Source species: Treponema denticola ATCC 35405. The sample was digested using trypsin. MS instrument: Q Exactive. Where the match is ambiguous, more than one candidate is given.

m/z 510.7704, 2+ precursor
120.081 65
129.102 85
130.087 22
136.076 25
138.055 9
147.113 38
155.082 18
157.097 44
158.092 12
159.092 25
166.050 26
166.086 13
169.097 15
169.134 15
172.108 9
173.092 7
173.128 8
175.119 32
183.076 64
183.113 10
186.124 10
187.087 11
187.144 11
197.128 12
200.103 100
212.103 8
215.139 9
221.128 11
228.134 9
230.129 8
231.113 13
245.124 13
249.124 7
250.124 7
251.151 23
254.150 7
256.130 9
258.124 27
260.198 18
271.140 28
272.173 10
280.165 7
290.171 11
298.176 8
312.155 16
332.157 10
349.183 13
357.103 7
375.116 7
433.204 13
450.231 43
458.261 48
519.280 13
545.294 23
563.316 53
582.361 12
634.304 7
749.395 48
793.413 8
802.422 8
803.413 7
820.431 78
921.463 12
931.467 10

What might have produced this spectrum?
  VGATFSPAE[Methyl]K (0.90)

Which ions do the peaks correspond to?
immonium F (120.08) | a2 (129.10) | y1-NH3 (130.09) | y1 (147.11) | b2 (157.10) | b3 (228.13) | SPA internal (256.13) | y2 (290.17) | PAE[Methyl] internal (312.16) | y4 (458.26) | y5 (545.29) | y7 (793.41) | y9 (921.46)
Probable co-eluting peptide: AQAWLTSSR, 2+, precursor 510.27. Ions: y1 (175.12) | b2 (200.10) | b3 (271.14) | y3 (349.18) | y4 (450.23) | y5 (563.32) | y6 (749.40) | y7 (820.43)